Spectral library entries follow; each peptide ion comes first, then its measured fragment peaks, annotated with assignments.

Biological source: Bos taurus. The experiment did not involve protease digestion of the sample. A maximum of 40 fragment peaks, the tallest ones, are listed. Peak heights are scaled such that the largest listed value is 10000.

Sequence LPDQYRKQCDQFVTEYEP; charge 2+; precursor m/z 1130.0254
- 138.054: 153
- 227.102: 229 = y2-H2O+
- 231.097: 167 = internal-TE
- 293.112: 284 = internal-EY
- 523.202: 267 = internal-TEYE
- 762.358: 161
- 773.393: 178 = b6+
- 811.891: 152
- 1247.580: 741 = b10+
- 1375.634: 525 = b11+
- 1494.710: 425 = a12+
- 1508.689: 191
- 1522.706: 903 = b12+
- 1523.691: 209
- 1593.781: 662 = a13+
- 1604.737: 175 = b13-NH3+
- 1621.766: 2371 = b13+
- 1704.797: 511 = b14-H2O+
- 1722.825: 1169 = b14+
- 1739.791: 181
- 1752.793: 154
- 1815.820: 228
- 1823.853: 418
- 1833.850: 1085 = b15-H2O+
- 1851.848: 3394 = b15+
- 1901.839: 256
- 1915.856: 323 = y15-H2O+
- 1934.865: 269
- 1986.925: 1320 = a16+
- 1996.902: 904 = b16-H2O+
- 2014.920: 3767 = b16+
- 2030.877: 622 = y16-H2O+
- 2044.907: 246
- 2098.948: 246
- 2115.978: 1039 = a17+
- 2125.946: 1171 = b17-H2O+
- 2127.953: 184 = y17-H2O+
- 2143.964: 10000 = b17+
- 2241.013: 905
- 2259.027: 8931 = precursor+
Probability correct: 0.99